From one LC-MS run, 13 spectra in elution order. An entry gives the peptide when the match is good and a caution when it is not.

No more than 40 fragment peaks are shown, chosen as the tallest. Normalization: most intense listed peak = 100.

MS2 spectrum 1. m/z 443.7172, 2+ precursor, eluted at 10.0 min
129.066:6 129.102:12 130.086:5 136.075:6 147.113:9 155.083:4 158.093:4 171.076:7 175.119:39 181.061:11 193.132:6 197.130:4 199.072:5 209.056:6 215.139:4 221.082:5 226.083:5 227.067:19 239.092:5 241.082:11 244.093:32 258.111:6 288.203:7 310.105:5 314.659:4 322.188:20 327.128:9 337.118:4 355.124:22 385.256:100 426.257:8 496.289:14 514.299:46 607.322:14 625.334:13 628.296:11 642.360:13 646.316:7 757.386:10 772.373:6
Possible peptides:
#1 EDQEPIR: 99%
Calculated monoisotopic mass: 885.4192 Da
Peak identities: y1-NH3 (158.093); y1 (175.119); b2-H2O (227.067); int(DQ) (244.093); int(QE) (258.111); y2 (288.203); b3-H2O (355.124); y3 (385.256); y4-H2O (496.289); y4 (514.299); y5-NH3 (625.334); y5 (642.360); y6 (757.386)

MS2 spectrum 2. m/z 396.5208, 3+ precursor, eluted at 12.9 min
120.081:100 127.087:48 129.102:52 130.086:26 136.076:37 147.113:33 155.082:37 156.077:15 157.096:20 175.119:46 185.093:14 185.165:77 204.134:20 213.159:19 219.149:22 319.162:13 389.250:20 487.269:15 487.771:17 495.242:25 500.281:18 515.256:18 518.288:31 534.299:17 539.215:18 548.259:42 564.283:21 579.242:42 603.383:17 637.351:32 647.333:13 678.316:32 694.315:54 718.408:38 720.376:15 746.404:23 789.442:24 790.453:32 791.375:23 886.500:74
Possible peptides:
#1 SNHEAMETLR: 90%
Calculated monoisotopic mass: 1186.5401 Da
Peak identities: y1 (175.119); y3 (389.250); y4-H2O (500.281); y4 (518.288); b5 (539.215); y6 (720.376)

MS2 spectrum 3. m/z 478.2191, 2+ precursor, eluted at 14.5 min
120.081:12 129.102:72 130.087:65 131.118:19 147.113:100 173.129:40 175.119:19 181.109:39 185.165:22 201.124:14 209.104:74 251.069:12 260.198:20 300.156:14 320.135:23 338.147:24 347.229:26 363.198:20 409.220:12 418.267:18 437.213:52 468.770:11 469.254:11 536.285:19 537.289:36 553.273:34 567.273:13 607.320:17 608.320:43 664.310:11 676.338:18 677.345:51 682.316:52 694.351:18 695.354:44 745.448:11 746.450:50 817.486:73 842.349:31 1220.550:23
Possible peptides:
#1 LC[+57.0215]EGSSFR: 90%
Calculated monoisotopic mass: 954.4229 Da
Peak identities: immonium F (120.081); y1 (175.119); y3 (409.220); y5 (553.273); y6-H2O (664.310); y6 (682.316); y7 (842.349)
Likely interfering peptide: HAEVVASIK (2+, m/z 477.27): y1 (147.113); b2 (209.104); y2 (260.198); b3 (338.147); y3 (347.229); y4 (418.267); b4 (437.213); b5 (536.285); b6 (607.320); b7 (694.351); y7 (745.448)

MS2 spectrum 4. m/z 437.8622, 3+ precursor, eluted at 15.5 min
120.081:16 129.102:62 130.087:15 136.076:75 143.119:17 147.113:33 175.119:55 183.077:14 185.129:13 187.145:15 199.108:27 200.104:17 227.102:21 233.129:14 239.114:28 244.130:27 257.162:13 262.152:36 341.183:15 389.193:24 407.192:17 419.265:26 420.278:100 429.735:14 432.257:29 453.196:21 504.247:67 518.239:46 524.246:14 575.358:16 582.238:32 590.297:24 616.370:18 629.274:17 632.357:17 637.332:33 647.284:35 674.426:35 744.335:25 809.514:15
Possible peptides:
#1 KDPYPEEM[+15.9949]MR: 55%
#2 KDPYPEEMM[+15.9949]R: 40%
Peak identities (top candidate): immonium Y (136.076); y1 (175.119); y3(2+) (227.102); b2 (244.130); b3 (341.183); y3 (453.196); b4 (504.247); y4-CH4SO (518.239); y4 (582.238); y5-CH4SO (647.284); y6-CH4SO (744.335)

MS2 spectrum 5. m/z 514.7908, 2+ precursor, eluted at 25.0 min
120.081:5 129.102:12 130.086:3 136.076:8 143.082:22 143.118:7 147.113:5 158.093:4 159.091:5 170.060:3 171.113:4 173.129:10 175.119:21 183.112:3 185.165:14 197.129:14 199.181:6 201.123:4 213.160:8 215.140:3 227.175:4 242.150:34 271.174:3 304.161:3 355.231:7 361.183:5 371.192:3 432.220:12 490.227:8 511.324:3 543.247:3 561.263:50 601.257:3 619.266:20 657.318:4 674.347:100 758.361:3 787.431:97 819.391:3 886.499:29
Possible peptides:
#1 AAVLLEQER: 99%
Calculated monoisotopic mass: 1027.5662 Da
Peak identities: b2 (143.082); int(AV-CO) (143.118); y1-NH3 (158.093); int(AV) (171.113); y1 (175.119); int(VL-CO) (185.165); int(LL-CO) (199.181); int(VL) (213.160); int(LL) (227.175); b3 (242.150); y2 (304.161); b4 (355.231); int(LEQ) (371.192); y3 (432.220); y4-H2O (543.247); y4 (561.263); y5-NH3 (657.318); y5 (674.347); y6 (787.431); y7 (886.499)

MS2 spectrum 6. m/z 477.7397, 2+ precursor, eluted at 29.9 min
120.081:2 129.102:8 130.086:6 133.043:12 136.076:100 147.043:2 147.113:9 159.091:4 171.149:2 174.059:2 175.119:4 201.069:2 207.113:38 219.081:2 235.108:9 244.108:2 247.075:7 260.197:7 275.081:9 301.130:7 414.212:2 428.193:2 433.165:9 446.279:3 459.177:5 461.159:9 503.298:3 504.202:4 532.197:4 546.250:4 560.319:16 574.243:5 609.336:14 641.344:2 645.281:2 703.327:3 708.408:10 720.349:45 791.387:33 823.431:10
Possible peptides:
#1 MDVGTIYR: 99%
Calculated monoisotopic mass: 953.4641 Da
Peak identities: immonium Y (136.076); y1 (175.119); a2 (219.081); b2 (247.075); y5 (609.336); y6 (708.408); y7 (823.431)
Likely interfering peptide: YAC[+57.0215]GGWLK (2+, m/z 477.73): y1 (147.113); b2 (235.108); y2 (260.197); y3 (446.279); y4 (503.298); y5 (560.319); y6 (720.349); y7 (791.387)

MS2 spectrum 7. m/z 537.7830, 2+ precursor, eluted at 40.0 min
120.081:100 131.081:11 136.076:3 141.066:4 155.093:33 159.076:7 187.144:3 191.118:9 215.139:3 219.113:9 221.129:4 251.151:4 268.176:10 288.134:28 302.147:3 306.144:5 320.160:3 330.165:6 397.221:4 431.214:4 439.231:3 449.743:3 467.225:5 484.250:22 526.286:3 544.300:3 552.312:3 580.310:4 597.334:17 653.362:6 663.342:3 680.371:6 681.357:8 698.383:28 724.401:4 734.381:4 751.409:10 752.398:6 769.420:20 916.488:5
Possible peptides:
#1 ASFPPLETGR: 60%
Peak identities: immonium F (120.081); a2 (131.081); b2-H2O (141.066); b2 (159.076); b3-H2O (288.134); b3 (306.144); y8-H2O(2+) (449.743); y7-H2O (751.409); y7-NH3 (752.398); y7 (769.420); y8 (916.488)

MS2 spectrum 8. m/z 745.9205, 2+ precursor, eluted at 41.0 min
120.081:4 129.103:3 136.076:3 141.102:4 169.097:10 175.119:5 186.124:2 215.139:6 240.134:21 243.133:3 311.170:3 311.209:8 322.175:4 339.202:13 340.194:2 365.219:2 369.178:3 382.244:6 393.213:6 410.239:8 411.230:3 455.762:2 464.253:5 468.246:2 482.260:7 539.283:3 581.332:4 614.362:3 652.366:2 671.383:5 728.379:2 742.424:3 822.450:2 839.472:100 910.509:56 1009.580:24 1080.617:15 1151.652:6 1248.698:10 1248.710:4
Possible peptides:
#1 ELPAAVAPAGPASLAR: 99%
Calculated monoisotopic mass: 1489.8253 Da
Peak identities: int(PA-CO) (141.102); int(PA) (169.097); y1 (175.119); a2 (215.139); int(PAA) (240.134); b2 (243.133); b3-H2O (322.175); int(PAAV) (339.202); b4-H2O (393.213); int(PAAVA) (410.239); y10(2+) (455.762); b5-H2O (464.253); b5 (482.260); b6 (581.332); y6 (614.362); b7 (652.366); y7 (671.383); y8 (742.424); y9-NH3 (822.450); y9 (839.472); y10 (910.509); y11 (1009.580); y12 (1080.617); y13 (1151.652); y14 (1248.710)

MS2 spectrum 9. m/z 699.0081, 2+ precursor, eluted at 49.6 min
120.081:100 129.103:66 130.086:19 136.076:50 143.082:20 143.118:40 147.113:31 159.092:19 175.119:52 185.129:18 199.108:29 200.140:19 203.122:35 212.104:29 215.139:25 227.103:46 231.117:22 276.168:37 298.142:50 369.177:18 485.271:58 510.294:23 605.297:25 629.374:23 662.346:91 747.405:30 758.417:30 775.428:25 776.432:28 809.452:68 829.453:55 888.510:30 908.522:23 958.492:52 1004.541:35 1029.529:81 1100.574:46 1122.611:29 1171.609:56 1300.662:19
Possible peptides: unidentified

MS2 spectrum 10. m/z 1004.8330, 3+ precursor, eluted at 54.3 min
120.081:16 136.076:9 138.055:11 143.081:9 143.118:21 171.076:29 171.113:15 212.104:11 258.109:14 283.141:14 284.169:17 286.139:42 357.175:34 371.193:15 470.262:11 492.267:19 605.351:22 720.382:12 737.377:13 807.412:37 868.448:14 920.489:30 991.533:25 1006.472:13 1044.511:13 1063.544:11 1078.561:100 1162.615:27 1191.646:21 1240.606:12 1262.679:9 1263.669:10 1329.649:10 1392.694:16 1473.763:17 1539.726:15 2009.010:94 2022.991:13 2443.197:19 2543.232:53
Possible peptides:
#1 VADALTNAVAHVDDM[+15.9949]PNALSALSDLHAHK: 99%
Calculated monoisotopic mass: 3011.4771 Da
Peak identities: a2 (143.118); b2 (171.113); int(PN) (212.104); int(ADA) (258.109); int(PNA) (283.141); y2 (284.169); b3 (286.139); b4 (357.175); int(ADAL) (371.193); b5 (470.262); y4 (492.267); y5 (605.351); y6 (720.382); y7 (807.412); y8 (920.489); y9 (991.533); b11 (1063.544); y10 (1078.561); b12 (1162.615); y11 (1191.646); y12 (1262.679); b26(2+) (1329.649); b14 (1392.694); y14 (1473.763); b15 (1539.726); y19-CH4SO (2022.991); y24 (2543.232)

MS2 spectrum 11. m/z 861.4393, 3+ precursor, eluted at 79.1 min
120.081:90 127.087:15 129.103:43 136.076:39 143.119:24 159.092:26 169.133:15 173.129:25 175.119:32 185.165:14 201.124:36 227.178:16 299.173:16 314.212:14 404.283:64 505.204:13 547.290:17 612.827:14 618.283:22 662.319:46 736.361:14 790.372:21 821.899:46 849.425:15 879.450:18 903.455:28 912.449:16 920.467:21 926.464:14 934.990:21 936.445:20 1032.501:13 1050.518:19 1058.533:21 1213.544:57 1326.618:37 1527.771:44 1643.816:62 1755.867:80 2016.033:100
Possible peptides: no reliable match
Several fragments fit a peptide of similar m/z: YPPPAVESDAADIVFLIDSSEGVRPDGFAHIR (4+, m/z 860.93): y1 (175.119); b12 (1213.544); b13 (1326.618); y14 (1527.771); y16 (1755.867); y18 (2016.033)

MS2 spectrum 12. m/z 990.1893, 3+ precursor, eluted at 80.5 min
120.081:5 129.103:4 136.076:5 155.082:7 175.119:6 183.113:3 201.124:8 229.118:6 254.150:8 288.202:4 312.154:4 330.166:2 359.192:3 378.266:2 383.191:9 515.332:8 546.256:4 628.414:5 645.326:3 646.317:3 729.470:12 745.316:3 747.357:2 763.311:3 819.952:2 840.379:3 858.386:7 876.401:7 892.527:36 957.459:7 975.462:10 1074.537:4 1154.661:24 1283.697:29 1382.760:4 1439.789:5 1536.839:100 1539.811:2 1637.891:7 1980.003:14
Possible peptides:
#1 EVTSDSGSIVVSGLTPGVEYVYTIQVLR: 99%
Calculated monoisotopic mass: 2967.5441 Da
Peak identities: immonium Y (136.076); int(PG) (155.082); y1 (175.119); a2 (201.124); b2 (229.118); int(PGV) (254.150); y2 (288.202); b3-H2O (312.154); b3 (330.166); int(SGLT) (359.192); int(PGVE) (383.191); y4 (515.332); int(PGVEY) (546.256); y5 (628.414); int(PGVEYV) (645.326); y6 (729.470); b8 (763.311); b9-H2O (858.386); b9 (876.401); y7 (892.527); b10-H2O (957.459); b10 (975.462); b11 (1074.537); y9 (1154.661); y10 (1283.697); y11 (1382.760); y12 (1439.789); y13 (1536.839); y14 (1637.891)

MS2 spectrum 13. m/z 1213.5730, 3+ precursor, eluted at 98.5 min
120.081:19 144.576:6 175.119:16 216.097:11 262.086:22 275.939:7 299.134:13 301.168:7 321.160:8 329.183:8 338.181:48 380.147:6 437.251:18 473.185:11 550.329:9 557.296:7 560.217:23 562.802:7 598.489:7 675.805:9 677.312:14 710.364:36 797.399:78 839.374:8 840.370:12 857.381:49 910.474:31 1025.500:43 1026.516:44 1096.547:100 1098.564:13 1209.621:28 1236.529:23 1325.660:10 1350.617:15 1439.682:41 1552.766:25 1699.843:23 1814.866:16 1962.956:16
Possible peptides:
#1 M[+15.9949]NPNSPSITYDISQLFDFIDDLADLSC[+57.0215]LVYR: 99%
Calculated monoisotopic mass: 3637.6957 Da
Peak identities: immonium F (120.081); y1 (175.119); int(SQ) (216.097); b2 (262.086); int(PNS) (299.134); y2-NH3 (321.160); int(ISQ) (329.183); y2 (338.181); int(TYD) (380.147); y3 (437.251); b4 (473.185); y4 (550.329); b5 (560.217); int(PSITYD) (677.312); y5 (710.364); y6 (797.399); b8-H2O (839.374); b8 (857.381); y7 (910.474); y8 (1025.500); y9 (1096.547); y10 (1209.621); b11 (1236.529); y12 (1439.682); y13 (1552.766); y14 (1699.843); y15 (1814.866)

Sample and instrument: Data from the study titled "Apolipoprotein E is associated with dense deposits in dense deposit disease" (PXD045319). The material is from Homo sapiens. FFPE kidney sections; glomeruli laser-microdissected, heat-extracted in Tris/zwittergent, reduced (TCEP), alkylated, trypsin/LysC digested; nanoLC C18 80-min gradient, DDA on Orbitrap Exploris 480 or Q Exactive HF. Experimental condition: material: laser-microdissected glomeruli (FFPE kidney biopsy). Enzymatic digestion was performed using trypsin.